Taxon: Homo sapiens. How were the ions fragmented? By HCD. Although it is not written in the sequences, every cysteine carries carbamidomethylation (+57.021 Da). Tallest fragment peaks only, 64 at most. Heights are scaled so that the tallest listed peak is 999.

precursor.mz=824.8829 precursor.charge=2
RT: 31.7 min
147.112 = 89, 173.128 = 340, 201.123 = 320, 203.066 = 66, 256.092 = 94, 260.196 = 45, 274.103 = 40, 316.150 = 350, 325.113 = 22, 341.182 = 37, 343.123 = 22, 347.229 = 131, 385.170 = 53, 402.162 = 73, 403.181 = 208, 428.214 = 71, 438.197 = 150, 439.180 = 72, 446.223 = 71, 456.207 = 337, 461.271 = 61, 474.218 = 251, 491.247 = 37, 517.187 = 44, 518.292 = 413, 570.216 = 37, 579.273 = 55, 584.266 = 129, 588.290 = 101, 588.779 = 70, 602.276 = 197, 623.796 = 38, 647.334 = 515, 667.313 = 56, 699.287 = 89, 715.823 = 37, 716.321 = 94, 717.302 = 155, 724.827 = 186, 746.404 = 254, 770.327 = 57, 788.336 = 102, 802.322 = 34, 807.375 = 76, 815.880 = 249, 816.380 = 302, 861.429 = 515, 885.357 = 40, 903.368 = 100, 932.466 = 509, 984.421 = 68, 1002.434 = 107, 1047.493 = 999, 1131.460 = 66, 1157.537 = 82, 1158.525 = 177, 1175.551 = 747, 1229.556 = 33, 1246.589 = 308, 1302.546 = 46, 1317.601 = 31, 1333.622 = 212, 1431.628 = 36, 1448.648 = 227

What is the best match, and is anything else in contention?
1. SLDSAQDADVEGNSLK, 0.99

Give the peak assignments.
mz,ion
147.112,y1 +K
260.196,y2 +L
347.229,y3 +S
461.271,y4 +N
518.292,y5 +G
647.334,y6 +E
746.404,y7 +V
861.429,y8 +D
932.466,y9 +A
1047.493,y10 +D
1175.551,y11 +Q
1246.589,y12 +A
623.796,y12++
1333.622,y13 +S
667.313,y13++
1448.648,y14 +D
724.827,y14++
201.123,b2 +SL
316.150,b3 +D
403.181,b4 +S
474.218,b5 +A
602.276,b6 +Q
717.302,b7 +D
788.336,b8 +A
903.368,b9 +D
1002.434,b10 +V
1302.546,b13 +EGN
1157.537,y11-H2O
1158.525,y11-NH3
579.273,y11-H2O++
1229.556,y12-NH3
1431.628,y14-NH3
715.823,y14-H2O++
385.170,b4-H2O
456.207,b5-H2O
584.266,b6-H2O
699.287,b7-H2O
770.327,b8-H2O
885.357,b9-H2O
984.421,b10-H2O
173.128,a2
446.223,a5
815.880,parent-H2O++
203.066,DS internal
256.092,DSA-H2O internal
274.103,DSA internal
402.162,DSAQ internal
816.380,parent-H2O++ isotope

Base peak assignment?
The peak at m/z 1047.493 is y10: the last 10 residues (DADVEGNSLK), charge 1+.

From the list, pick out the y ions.
y1, y2, y3, y4, y5, y6, y7, y8, y9, y10, y11, y12, y13 and y14.

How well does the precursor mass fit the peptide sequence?
Calculated m/z: 824.8867; error: -4.6 ppm.

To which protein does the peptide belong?
Protocadherin gamma-B1 (PCDHGB1, Q9Y5G3), residues 150 to 165.